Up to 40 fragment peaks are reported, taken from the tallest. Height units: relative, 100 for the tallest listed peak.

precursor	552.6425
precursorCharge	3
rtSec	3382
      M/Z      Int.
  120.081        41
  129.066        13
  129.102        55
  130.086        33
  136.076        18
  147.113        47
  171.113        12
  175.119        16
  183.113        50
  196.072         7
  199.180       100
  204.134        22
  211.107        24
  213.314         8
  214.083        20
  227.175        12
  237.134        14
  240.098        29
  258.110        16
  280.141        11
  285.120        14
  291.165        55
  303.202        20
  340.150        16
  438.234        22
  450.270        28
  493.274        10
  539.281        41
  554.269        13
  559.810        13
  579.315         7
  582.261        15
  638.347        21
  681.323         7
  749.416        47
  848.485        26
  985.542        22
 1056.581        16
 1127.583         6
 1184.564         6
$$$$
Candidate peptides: {"IIGSSAAAHVGIEFGVK": "99%"}
Modified residues: none | Calculated mass: 1654.9043 Da | Share of listed intensity explained: 53% | Backbone bonds with an ion: 9 of 16 | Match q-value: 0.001 | Precursor neutral mass: 1654.906 Da | Stretches of unproven order: G3-A7, G11-I12, G15-V16
Explained peaks: 120.081 -> immonium F | 129.102 -> y1-18 | 130.086 -> y1-17 | 147.113 -> y1 | 171.113 -> internal IG | 199.180 -> a2 | 227.175 -> b2 | 237.134 -> internal HV | 280.141 -> internal AAH | 303.202 -> y3 | 450.270 -> y4 | 493.274 -> y9^2+ | 579.315 -> y5 | 749.416 -> y7 | 848.485 -> y8 | 985.542 -> y9 | 1056.581 -> y10

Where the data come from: The material is from Hyphomicrobium sp. MC8b. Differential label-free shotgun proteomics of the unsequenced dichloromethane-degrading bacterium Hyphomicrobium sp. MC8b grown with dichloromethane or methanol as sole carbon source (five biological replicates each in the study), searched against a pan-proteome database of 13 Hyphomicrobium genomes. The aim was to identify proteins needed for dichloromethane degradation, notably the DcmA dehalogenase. Sample details: strain: MC8b; material: cells; medium: mineral minimal medium; time: exponential phase; genome: PRJEB40967. Protease: trypsin. Recorded on Q Exactive HF.